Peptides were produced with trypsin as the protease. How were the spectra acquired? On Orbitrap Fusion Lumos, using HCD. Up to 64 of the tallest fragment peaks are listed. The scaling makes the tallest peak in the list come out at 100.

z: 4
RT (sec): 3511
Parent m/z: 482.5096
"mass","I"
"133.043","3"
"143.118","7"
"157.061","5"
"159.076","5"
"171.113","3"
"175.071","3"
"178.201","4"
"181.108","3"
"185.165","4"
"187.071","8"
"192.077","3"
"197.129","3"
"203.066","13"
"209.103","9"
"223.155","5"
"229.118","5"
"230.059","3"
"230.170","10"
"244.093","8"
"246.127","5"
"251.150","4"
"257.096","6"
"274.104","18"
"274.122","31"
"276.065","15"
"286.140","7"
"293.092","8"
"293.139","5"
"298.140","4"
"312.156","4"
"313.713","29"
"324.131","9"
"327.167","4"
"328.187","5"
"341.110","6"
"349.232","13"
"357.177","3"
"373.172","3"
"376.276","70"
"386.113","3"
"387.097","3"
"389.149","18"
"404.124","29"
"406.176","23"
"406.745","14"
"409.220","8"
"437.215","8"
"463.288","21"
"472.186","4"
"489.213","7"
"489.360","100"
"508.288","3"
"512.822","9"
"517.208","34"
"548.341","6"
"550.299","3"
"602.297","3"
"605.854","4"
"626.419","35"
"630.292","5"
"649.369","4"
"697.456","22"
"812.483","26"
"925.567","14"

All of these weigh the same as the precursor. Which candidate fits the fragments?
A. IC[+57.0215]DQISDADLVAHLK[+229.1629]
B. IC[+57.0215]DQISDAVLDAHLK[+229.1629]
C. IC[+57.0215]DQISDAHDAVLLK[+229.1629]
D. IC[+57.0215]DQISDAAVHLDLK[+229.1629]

Best fit: B

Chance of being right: 99%
Peak assignments: y(2)+ 489.360 | y(1)+ 376.276 | y(3)+ 626.419 | b(4)+ 517.208 | b(2)+ 274.122 | y(3)++ 313.713 | int(C[+57.0215]DQ) 404.124 | y(5)+ 812.483 | y(4)+ 697.456 | y(6)++ 463.288 | int(SDA) 274.104 | b(3)+ 389.149 | int(C[+57.0215]D) 276.065 | y(6)+ 925.567 | y(5)++ 406.745 | y(4)++ 349.232 | int(SD) 203.066 | cleaved tag 230.170 | int(AH) 209.103 | y(7)++ 512.822 | int(DAH) 324.131 | int(DA) 187.071 | int(DQ) 244.093 | int(LDAH) 437.215 | a(4)+ 489.213 | int(DAV) 286.140 | int(AV-CO) 143.118 | y(8)++ 548.341 | int(DA-CO) 159.076 | int(HL-CO) 223.155 | b(5)+ 630.292 | a(2)+ 246.127 | int(LD) 229.118 | int(VLD) 328.187 | int(HL) 251.150 | y(9)++ 605.854 | y(10)++ 649.369 | immonium C(cam) 133.043 | int(SDAV) 373.172 | int(AH-CO) 181.108 | int(AV) 171.113 | int(SD-CO) 175.071 | int(DQI) 357.177 | a(5)+ 602.297